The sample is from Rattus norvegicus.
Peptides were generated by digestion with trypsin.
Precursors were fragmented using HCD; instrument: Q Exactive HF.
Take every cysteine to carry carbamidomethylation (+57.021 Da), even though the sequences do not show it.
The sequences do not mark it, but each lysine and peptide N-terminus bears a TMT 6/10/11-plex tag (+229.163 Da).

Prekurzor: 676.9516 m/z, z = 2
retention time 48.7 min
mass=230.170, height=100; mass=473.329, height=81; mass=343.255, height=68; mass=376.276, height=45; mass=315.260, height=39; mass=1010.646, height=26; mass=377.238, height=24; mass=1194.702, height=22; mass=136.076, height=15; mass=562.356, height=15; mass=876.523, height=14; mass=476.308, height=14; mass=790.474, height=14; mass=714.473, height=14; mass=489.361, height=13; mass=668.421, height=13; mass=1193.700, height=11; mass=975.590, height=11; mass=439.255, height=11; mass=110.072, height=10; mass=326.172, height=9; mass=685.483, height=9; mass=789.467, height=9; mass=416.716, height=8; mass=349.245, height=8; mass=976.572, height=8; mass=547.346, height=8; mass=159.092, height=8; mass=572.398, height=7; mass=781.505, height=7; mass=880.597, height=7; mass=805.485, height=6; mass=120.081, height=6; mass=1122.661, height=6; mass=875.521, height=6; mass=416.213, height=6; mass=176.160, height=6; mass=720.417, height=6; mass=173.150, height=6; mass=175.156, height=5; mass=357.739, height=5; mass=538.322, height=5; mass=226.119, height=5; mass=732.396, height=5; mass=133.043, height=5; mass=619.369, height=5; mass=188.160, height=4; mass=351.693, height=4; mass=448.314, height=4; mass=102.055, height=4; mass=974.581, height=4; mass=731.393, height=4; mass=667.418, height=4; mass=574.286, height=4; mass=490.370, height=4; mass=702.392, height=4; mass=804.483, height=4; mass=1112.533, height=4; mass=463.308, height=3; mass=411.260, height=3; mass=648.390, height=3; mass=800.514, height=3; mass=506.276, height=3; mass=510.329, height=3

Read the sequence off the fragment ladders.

The neutral mass is 1351.889 Da for the 2+ precursor at m/z 676.9516.

y series, read from the C-terminus, beginning at water plus a proton (19.018):
y1 376.276: +357.258 = K(+229.16)
y2 473.329: +97.053 = P
y3 572.398: +99.069 = V
y4 685.483: +113.085 = L/I
y5 800.514: +115.031 = D
y7 1010.646: +210.132 = a gap that could be L/I + P
Spacing between the final y ion and MH+: 342.25 = L/I with the terminal +229.16

Beginning at a proton (1.007), read the b ions from the N-terminus:
b1 343.255: +342.248 = L/I with the terminal +229.16
b 668.421: +325.166 = a gap (residues unknown)
b 781.505: +113.084 = L/I
Last b ion to whole peptide (MH+, less water): 553.38 = a gap (residues unknown)

Sequence with mass gaps: L{210.132}DLVPK. Each L may be isoleucine.

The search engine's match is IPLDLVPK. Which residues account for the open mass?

Gap 210.132 -> PL (210.137)
Total: 1351.884 Da calculated, 1351.889 Da from the precursor.

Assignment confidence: 0.99
Peak identities: [(230.170, "whole tag"), (473.329, "y2"), (343.255, "b1"), (376.276, "y1"), (315.260, "a1"), (1010.646, "y7"), (668.421, "b4"), (439.255, "int(PLDL)"), (326.172, "int(PLD)"), (685.483, "y4"), (572.398, "y3"), (781.505, "b5"), (538.322, "int(PLDLV)"), (800.514, "y5")]